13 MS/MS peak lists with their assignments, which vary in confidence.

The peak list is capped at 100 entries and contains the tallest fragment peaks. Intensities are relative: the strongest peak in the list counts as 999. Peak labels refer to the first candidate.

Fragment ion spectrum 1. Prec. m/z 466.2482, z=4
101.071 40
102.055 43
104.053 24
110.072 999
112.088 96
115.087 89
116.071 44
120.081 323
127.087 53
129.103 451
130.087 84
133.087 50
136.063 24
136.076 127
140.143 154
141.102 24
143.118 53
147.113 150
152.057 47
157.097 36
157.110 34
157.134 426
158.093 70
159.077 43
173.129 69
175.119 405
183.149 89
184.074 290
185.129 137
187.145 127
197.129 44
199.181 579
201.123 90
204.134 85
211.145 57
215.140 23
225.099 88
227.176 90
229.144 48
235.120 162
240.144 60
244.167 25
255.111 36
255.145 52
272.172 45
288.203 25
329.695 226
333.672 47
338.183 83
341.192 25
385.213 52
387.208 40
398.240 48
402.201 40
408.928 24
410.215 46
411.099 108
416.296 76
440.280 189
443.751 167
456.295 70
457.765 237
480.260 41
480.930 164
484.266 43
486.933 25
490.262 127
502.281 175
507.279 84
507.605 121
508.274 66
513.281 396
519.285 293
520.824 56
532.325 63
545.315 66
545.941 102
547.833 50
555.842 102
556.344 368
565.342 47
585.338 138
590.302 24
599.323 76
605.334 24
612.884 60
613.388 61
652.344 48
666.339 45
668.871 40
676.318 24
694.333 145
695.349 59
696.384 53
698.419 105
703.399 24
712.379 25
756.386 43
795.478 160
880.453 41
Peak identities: imm. E 102.055, imm. M 104.053, imm. R-NH3 112.088, y1-H2O 157.110, y1-NH3 158.093, y1 175.119, a2 199.181, b2 227.176, y5^2 329.695, y6^2 387.208, y7^2 443.751, y4 502.281, y8^2 508.274, y13^3 545.941, y10-H3PO4^2 599.323, y6-NH3 756.386
Match: LIPSRS[Phospho]LEIDRPVMR - medium; alternatively LIPS[Phospho]RSLEIDRPVMR - very low
Too few site-determining ions to place the modification firmly.
Organism: Neurospora crassa
Precursor neutral mass: 1860.964 Da

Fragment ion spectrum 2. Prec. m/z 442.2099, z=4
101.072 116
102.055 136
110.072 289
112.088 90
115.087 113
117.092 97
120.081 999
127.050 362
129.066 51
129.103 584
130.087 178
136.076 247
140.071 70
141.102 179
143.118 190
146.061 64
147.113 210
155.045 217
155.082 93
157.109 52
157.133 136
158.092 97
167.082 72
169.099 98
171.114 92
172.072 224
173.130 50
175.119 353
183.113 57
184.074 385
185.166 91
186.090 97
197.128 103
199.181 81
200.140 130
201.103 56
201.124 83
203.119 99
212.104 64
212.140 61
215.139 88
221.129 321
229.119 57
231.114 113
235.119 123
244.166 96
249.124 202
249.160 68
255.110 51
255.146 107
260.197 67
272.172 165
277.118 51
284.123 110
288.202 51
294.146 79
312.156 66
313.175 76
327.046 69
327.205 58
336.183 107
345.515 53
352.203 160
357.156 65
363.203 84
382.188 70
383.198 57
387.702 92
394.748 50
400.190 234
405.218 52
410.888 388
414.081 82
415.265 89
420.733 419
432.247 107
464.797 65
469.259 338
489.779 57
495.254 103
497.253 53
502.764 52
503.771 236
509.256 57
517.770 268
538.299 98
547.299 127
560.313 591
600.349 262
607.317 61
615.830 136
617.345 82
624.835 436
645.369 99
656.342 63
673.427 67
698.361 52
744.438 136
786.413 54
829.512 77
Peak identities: imm. Q 101.072, imm. E 102.055, imm. H 110.072, imm. R-NH3 112.088, imm. F 120.081, b2-NH3 155.045, y1-H2O 157.109, y1-NH3 158.092, b2 172.072, y1 175.119, b3-H2O 255.110, y2-NH3 255.146, y2 272.172, y7^3 313.175, y5^2 352.203, y6^2 420.733, y7^2 469.259, y8-H3PO4^2 503.771, y4 547.299, y9-H3PO4^2 560.313, y10-H3PO4^2 624.835, y11-H3PO4^2 698.361
Match: GNTFEIS[Phospho]PHRFQPR - high
Share of listed intensity explained: 37%
Organism: Neurospora crassa
Precursor neutral mass: 1764.810 Da
Order not fixed by the main ion series: G1-N2, T3-S7, F11-Q12

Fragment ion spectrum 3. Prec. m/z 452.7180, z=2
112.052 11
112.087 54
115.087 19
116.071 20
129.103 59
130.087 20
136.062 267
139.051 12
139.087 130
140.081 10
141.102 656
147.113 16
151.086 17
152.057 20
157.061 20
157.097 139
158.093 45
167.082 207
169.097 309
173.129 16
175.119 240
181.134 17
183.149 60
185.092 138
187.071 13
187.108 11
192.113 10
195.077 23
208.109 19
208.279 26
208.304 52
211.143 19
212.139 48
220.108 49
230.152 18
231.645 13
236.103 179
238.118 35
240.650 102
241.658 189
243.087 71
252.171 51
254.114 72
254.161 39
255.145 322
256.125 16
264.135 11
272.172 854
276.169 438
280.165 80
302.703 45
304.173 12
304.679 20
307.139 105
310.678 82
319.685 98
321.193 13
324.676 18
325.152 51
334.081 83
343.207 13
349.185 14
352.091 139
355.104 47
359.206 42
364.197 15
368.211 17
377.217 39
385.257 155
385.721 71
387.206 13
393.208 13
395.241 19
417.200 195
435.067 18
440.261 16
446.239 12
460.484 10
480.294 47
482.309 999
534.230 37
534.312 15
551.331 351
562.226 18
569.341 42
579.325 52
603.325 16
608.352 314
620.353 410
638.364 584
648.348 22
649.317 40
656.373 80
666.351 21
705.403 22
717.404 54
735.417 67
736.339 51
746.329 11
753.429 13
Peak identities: imm. R-NH3 112.087, a2 141.102, b2-H2O 151.086, int. PS-CO 157.097, y1-NH3 158.093, int. PS-H2O 167.082, b2 169.097, y1 175.119, int. PI-CO 183.149, int. PS 185.092, int. PI 211.143, b3-H2O 238.118, y4^2 241.658, y2-H2O 254.161, y2-NH3 255.145, y2 272.172, y5-H3PO4^2 276.169, y6-H3PO4^2 319.685, int. PSS[Phospho]-H2O 334.081, int. PSS[Phospho] 352.091, y7-H3PO4^2 368.211, y3 385.257, y7^2 417.200, y4 482.309, y5-H3PO4 551.331, int. PSS[Phospho]PI 562.226, y6-H3PO4 638.364, y7-H3PO4 735.417, y6 736.339
Match: APSS[Phospho]PIPR - fairly high
Share of listed intensity explained: 66%
Organism: Neurospora crassa
Precursor neutral mass: 903.421 Da
Order not fixed by the main ion series: S3-S4

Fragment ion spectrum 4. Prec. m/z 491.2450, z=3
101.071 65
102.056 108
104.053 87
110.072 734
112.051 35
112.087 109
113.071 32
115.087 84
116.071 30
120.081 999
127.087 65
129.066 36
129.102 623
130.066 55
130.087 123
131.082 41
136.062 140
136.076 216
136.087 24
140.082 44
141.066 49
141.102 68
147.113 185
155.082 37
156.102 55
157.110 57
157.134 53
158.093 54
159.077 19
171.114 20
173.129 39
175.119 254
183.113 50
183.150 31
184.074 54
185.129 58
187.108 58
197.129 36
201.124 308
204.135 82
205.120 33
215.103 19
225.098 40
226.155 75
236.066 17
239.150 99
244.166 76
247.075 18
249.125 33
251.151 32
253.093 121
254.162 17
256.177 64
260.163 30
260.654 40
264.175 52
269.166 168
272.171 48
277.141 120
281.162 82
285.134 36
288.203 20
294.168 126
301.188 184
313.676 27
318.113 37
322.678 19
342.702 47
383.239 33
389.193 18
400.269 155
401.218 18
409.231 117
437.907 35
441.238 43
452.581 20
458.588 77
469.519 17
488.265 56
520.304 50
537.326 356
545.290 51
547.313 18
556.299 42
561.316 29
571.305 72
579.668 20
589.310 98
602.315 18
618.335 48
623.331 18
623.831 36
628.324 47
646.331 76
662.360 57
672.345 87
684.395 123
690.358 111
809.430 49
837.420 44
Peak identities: imm. H 110.072, imm. R-NH3 112.087, b2-NH3^2 120.081, y1-H2O 129.102, y1-NH3 130.087, imm. Y 136.076, y1 147.113, y2-H2O 226.155, b2-NH3 239.150, y2 244.166, int. TF 249.125, int. RP 254.162, b2 256.177, y4-NH3^2 260.654, y4^2 269.166, int. FH 285.134, int. HR 294.168, y5^2 342.702, y3-NH3 383.239, y3 400.269, int. FHR 441.238, p-H3PO4^3 458.588, b4-H3PO4 488.265, y4-NH3 520.304, y4 537.326, b5-H3PO4 589.310, y5 684.395, b6-H3PO4 690.358, b7-H3PO4 837.420
Match: VRYS[Phospho]TTFHRPK - medium; alternatively VRYST[Phospho]TFHRPK - very low
Too few site-determining ions to place the modification firmly.
Organism: Neurospora crassa
Precursor neutral mass: 1470.713 Da

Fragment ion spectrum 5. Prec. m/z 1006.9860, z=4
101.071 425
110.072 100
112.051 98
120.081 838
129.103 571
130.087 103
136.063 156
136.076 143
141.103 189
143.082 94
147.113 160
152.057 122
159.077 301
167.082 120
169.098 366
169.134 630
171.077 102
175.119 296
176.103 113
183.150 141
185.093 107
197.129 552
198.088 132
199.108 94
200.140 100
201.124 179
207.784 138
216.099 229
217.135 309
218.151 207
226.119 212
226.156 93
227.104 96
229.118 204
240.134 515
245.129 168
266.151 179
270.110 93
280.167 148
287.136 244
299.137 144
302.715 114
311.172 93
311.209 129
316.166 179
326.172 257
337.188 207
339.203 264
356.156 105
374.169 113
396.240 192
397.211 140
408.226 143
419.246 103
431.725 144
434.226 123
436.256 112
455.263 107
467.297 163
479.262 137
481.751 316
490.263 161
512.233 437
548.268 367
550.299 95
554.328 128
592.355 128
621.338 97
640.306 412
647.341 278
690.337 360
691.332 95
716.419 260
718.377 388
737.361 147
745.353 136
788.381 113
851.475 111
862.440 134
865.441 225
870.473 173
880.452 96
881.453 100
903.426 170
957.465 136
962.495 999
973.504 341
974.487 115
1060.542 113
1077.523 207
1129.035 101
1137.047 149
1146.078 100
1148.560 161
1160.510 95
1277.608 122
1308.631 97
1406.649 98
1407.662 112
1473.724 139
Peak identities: imm. Q 101.071, imm. F 120.081, y1-H2O 129.103, y1-NH3 130.087, y1 147.113, b2 159.077, y2-H2O 200.140, y2-NH3 201.124, y2 218.151, int. PAA 240.134, b3-NH3 270.110, b3 287.136, int. PFA 316.166, int. PVE 326.172, int. PAAV 339.203, b4-H2O 356.156, b4 374.169, int. PVEA 397.211, y4 434.226, int. PAAVP 436.256, y9^2 481.751, int. PVEAD 512.233, y5 548.268, y6 647.341, y7 718.377, y14^2 737.361, y8 865.441, b9 903.426, y9 962.495, y10 1077.523, y11 1148.560, y12 1277.608, y38^3 1308.631, y14 1473.724
Match: TGQSATSNRPM[Oxidation]S[Phospho]PASITSQSKPAAVPVEADPFAVNTDAK - low; alternatively TGQSATSNRPM[Oxidation]SPASITS[Phospho]QSKPAAVPVEADPFAVNTDAK - very low; alternatively TGQSATSNRPM[Oxidation]SPAS[Phospho]ITSQSKPAAVPVEADPFAVNTDAK - very low; alternatively TGQSATSNRPM[Oxidation]SPASITSQS[Phospho]KPAAVPVEADPFAVNTDAK - very low
Too few site-determining ions to place the modification firmly.
Precursor neutral mass: 4023.915 Da

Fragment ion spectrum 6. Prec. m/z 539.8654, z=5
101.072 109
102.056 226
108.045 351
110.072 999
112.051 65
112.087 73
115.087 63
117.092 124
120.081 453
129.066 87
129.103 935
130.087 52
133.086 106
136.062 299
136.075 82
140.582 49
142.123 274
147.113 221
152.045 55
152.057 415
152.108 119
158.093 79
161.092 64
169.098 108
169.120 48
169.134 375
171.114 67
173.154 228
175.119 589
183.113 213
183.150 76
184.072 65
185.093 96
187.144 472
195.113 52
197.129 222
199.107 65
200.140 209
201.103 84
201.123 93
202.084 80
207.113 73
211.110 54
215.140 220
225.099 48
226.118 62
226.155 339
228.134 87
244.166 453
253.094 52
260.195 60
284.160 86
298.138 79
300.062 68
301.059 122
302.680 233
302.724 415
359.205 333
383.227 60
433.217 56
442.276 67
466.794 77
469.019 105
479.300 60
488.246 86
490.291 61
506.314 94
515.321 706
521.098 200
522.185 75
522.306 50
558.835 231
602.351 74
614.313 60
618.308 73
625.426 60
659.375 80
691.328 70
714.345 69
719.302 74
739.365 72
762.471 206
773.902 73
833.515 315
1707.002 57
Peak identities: imm. Q 101.072, imm. H 110.072, imm. R-NH3 112.087, y1-H2O 129.103, y1-NH3 130.087, y1 147.113, a2 187.144, b2-H2O 197.129, b2 215.140, y2-H2O 226.155, y2 244.166, b3-H2O 284.160, y8^2 466.794, y9^2 515.321, y10^2 558.835, y11^2 602.351, y5 625.426, y12^2 659.375, y6 762.471, y7 833.515
Match: LTSSSDHQLQS[Phospho]NNSSPVAHRPKPK - low; alternatively LTS[Phospho]SSDHQLQSNNSSPVAHRPKPK - very low; alternatively LTSSS[Phospho]DHQLQSNNSSPVAHRPKPK - very low; alternatively LTSS[Phospho]SDHQLQSNNSSPVAHRPKPK - very low
Too few site-determining ions to place the modification firmly.
Organism: Neurospora crassa
Precursor neutral mass: 2694.291 Da

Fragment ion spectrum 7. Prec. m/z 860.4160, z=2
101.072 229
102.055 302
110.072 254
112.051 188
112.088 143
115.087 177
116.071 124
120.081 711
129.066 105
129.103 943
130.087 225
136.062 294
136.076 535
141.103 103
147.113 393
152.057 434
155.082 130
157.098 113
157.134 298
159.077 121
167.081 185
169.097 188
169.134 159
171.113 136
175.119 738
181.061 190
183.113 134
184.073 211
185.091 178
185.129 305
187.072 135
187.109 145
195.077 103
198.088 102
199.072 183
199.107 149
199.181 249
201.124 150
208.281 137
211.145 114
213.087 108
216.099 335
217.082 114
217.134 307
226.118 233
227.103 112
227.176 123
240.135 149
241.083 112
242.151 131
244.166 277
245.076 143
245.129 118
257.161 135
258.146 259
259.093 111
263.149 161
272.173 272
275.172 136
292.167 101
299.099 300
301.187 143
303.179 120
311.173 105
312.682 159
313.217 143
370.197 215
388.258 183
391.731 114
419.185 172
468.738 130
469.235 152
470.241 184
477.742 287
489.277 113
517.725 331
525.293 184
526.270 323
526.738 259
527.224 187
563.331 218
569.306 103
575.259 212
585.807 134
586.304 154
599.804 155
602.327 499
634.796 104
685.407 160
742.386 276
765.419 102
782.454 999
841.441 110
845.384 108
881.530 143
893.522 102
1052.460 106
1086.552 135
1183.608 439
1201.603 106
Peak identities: imm. Q 101.072, imm. R-NH3 112.088, y1 175.119, a2 199.181, b2 227.176, y2-NH3 245.129, y4 489.277, y6 685.407, y7-NH3 765.419, y7 782.454, y8 881.530
Match: LLGSS[Phospho]ADDVPPVVQSR - low; alternatively LLGS[Phospho]SADDVPPVVQSR - low
Too few site-determining ions to place the modification firmly.
Organism: Neurospora crassa
Precursor neutral mass: 1718.817 Da

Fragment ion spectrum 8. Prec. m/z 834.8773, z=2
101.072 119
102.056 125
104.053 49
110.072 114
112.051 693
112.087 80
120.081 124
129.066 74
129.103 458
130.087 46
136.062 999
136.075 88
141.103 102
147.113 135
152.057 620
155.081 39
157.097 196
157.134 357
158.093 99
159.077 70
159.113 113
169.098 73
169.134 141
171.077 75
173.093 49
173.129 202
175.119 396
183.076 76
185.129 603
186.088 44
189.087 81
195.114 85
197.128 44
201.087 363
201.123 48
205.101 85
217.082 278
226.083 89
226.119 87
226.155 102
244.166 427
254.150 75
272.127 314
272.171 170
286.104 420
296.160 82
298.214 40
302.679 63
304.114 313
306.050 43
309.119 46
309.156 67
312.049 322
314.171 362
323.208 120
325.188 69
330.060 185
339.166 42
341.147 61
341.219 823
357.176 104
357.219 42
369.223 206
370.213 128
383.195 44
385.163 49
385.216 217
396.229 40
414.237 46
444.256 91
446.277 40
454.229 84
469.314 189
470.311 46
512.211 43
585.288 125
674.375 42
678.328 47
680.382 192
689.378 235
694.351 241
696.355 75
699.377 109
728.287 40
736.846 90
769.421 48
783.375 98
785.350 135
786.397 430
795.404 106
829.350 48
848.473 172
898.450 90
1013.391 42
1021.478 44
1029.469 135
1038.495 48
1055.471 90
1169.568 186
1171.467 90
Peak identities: imm. E 102.056, y1-H2O 129.103, y1-NH3 130.087, y1 147.113, a2 157.134, b2 185.129, y2-H2O 226.155, y2 244.166, b3-H2O 296.160, b3 314.171, y4-H3PO4 414.237, y4 512.211, y6 728.287, y9 1013.391, y11 1171.467
Match: LAEALSANGNTDTS[Phospho]PK - medium; alternatively LAEALSANGNTDT[Phospho]SPK - very low
Too few site-determining ions to place the modification firmly.
Organism: Neurospora crassa
Precursor neutral mass: 1667.740 Da

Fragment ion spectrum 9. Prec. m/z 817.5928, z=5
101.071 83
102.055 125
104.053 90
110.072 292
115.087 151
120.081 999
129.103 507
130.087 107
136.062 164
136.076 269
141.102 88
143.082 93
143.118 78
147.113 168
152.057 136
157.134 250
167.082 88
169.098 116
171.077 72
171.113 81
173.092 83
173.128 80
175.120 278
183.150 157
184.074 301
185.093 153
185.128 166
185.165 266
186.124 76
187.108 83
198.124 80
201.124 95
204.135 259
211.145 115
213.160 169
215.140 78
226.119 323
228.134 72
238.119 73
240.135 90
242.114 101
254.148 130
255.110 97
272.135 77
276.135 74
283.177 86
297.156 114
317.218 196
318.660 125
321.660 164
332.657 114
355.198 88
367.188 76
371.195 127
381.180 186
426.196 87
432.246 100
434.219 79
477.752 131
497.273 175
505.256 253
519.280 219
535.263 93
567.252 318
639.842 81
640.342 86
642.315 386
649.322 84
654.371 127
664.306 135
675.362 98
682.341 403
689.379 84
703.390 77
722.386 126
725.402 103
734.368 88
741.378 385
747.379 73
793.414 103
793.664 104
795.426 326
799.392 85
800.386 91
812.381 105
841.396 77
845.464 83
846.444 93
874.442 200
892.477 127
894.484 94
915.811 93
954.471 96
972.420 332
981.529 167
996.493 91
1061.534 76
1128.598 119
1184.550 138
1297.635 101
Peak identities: imm. Q 101.071, imm. E 102.055, imm. F 120.081, y1-H2O 129.103, y1-NH3 130.087, imm. Y 136.076, y1 147.113, y2-H2O 186.124, y2-NH3 187.108, y2 204.135, b2-NH3 255.110, b2 272.135, int. PGK 283.177, int. PQA 297.156, y3 317.218, b6-H3PO4^2 332.657, b7-H3PO4^2 381.180, int. PQAE 426.196, y4 432.246, y5 519.280, b5-H3PO4 567.252, b6-H3PO4 664.306, y6 682.341, y13^2 722.386, y7 795.426, b8-H3PO4 874.442, y8 894.484, b8 972.420, y9 981.529, y10 1128.598
Match: DRPES[Phospho]PPLPQAETETTPGKEEAEATTLFSVLYSDIGK - fairly high
Share of listed intensity explained: 41%
Organism: Neurospora crassa
Precursor neutral mass: 4082.928 Da
Order not fixed by the main ion series: D1-R2, P3-L8, P9-A24, T25-L27

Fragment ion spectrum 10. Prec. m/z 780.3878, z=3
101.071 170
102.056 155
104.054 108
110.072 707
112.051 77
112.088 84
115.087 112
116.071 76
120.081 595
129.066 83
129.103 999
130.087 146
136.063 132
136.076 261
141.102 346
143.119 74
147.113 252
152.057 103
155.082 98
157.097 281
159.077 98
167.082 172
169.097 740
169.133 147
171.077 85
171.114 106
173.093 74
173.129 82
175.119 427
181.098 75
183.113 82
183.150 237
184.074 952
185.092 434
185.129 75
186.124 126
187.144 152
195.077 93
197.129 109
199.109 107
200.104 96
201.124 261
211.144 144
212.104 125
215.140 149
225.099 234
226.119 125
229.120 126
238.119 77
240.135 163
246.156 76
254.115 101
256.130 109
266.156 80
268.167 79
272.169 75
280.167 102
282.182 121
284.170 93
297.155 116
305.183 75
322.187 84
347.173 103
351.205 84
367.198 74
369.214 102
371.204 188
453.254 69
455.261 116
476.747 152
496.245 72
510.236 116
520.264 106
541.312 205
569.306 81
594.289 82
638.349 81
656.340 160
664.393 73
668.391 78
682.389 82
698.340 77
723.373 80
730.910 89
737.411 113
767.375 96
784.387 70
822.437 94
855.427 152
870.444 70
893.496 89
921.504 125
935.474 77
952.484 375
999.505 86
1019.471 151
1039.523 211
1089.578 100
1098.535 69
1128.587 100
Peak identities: imm. Q 101.071, imm. H 110.072, imm. R-NH3 112.088, imm. F 120.081, y1-H2O 129.103, y1-NH3 130.087, y1 147.113, a2 157.097, b2-H2O 167.082, b2 185.092, int. SPA-H2O 238.119, b3-H3PO4 254.115, int. SPA 256.130, int. PAV 268.167, int. PAI 282.182, y2 284.170, int. PAQ 297.155, int. PAIS 369.214, y3 371.204, y9^2 476.747, b9^2 510.236, y10^2 520.264, y5 541.312, b11^2 594.289, y6 656.340, int. PFRPAV 668.391, y7-NH3 767.375, y7 784.387, b8-H3PO4 822.437, y8 855.427, b9-H3PO4 921.504, y9-NH3 935.474, y9 952.484, b9 1019.471, y10 1039.523, b11-H3PO4 1089.578, b10-H2O 1098.535
Match: SPS[Phospho]PFRPAVPAISPAQDGISHK - fairly high; alternatively S[Phospho]PSPFRPAVPAISPAQDGISHK - very low
Too few site-determining ions to place the modification firmly.
Share of listed intensity explained: 45%
Organism: Neurospora crassa
Precursor neutral mass: 2338.142 Da
Order not fixed by the main ion series: S1-P2, S3-V9, P10-A11, G18-I19

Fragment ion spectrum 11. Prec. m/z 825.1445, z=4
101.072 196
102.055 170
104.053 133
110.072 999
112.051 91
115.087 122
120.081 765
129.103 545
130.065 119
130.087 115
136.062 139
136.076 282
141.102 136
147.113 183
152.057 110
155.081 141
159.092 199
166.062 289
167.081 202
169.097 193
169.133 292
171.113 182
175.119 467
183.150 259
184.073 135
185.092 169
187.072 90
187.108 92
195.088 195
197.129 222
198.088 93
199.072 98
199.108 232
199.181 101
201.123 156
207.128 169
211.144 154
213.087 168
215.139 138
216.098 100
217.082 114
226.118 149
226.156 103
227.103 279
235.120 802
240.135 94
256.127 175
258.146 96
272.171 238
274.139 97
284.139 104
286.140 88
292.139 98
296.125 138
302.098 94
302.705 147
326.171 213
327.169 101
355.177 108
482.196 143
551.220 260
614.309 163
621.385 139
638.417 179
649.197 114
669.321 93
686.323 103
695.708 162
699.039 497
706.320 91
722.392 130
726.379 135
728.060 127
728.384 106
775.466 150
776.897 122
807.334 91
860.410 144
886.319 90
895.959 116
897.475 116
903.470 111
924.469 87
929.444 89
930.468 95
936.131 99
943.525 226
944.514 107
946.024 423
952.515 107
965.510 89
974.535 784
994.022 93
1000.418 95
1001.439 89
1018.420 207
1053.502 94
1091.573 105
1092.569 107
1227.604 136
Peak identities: imm. Q 101.072, a1 102.055, imm. H 110.072, imm. F 120.081, y1 175.119, b2-H2O 199.072, b2 217.082, int. PGT 256.127, y2 272.171, int. PHG 292.139, b4 482.196, b5-H3PO4 551.220, y5-NH3 621.385, y5 638.417, b5 649.197, y19^3 695.708, y20^3 728.060, b8-H2O 886.319, y16^2 897.475, y17^2 946.024, y18-H2O^2 965.510, y18^2 974.535, b10-H3PO4 1018.420, y20^2 1091.573
Match: [Acetyl]-SSQHS[Phospho]PGTPDPHGPTTTTTTTTFSLPLRPR - fairly high
Share of listed intensity explained: 34%
Organism: Neurospora crassa
Precursor neutral mass: 3296.549 Da
Order not fixed by the main ion series: S1-S2, Q3-H4, P6-D10, T15-L25, P26-R28

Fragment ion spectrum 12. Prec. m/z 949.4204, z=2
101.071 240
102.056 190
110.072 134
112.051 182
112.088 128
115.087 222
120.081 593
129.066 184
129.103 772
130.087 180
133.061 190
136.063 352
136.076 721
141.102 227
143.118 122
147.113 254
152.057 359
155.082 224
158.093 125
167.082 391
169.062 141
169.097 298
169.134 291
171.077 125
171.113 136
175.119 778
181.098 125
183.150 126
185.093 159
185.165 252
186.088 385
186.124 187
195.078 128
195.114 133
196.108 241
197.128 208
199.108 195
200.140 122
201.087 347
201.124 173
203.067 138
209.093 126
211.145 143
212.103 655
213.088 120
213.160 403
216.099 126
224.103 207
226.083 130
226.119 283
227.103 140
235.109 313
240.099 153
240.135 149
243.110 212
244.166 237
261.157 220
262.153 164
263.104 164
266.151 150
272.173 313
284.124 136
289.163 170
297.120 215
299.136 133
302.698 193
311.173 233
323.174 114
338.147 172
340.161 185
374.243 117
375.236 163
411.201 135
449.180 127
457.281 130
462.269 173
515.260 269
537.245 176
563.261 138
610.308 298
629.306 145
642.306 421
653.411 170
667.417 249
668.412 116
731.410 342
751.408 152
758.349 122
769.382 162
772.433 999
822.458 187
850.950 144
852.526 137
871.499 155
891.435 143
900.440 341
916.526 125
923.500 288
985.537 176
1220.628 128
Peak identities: imm. E 102.056, imm. R-NH3 112.088, imm. F 120.081, imm. Y 136.076, y1-NH3 158.093, y1 175.119, a2 235.109, y2 262.153, b2 263.104, y3 375.236, y7 751.408, y16-H3PO4^2 769.382, y8 822.458, p-H3PO4^2 900.440, y9 923.500, y12-NH3 1220.628
Match: DFS[Phospho]SGSGEKTAAAYAISR - low; alternatively DFSS[Phospho]GSGEKTAAAYAISR - very low; alternatively DFSSGS[Phospho]GEKTAAAYAISR - very low
Too few site-determining ions to place the modification firmly.
Organism: Neurospora crassa
Precursor neutral mass: 1896.826 Da

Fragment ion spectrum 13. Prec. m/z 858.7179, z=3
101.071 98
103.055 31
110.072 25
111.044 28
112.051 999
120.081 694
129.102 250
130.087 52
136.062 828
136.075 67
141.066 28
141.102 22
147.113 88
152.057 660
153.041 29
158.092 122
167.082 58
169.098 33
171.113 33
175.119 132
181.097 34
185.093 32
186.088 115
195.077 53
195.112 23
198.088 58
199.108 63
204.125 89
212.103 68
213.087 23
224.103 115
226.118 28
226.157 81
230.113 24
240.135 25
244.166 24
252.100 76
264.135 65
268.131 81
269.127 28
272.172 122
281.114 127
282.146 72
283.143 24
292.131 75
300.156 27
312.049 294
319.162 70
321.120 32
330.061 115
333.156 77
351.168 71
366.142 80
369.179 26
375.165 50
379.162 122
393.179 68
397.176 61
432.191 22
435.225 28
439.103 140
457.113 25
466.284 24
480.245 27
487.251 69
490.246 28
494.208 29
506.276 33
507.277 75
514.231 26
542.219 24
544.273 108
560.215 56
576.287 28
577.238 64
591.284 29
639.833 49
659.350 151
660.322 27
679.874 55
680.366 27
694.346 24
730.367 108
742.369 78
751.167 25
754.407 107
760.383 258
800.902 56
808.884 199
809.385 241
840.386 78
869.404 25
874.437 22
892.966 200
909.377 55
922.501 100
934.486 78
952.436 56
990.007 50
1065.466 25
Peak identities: a1 101.071, y1-H2O 129.102, y1-NH3 130.087, y1 147.113, b2-H3PO4 198.088, b3-H3PO4 269.127, y3 319.162, y5 487.251, y6 544.273, y15^2 679.874, y8 754.407, y19^2 892.966, y10 922.501, y20-H3PO4^2 934.486
Match: QS[Phospho]ANQT[Phospho]PSNQGPGPKPAPIGPAGDK - fairly high
Share of listed intensity explained: 14%
Organism: Neurospora crassa
Precursor neutral mass: 2573.132 Da
Order not fixed by the main ion series: Q1-T6, P7-Q10, G11-K15, P16-A17, P18-I19, P21-A22, G23-D24

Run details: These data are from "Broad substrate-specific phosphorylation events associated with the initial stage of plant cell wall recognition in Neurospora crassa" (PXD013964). The origin of the sample is Neurospora crassa. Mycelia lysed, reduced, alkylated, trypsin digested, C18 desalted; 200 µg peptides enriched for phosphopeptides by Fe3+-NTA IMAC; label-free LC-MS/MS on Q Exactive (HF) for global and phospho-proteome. The proteins underwent trypsin digestion.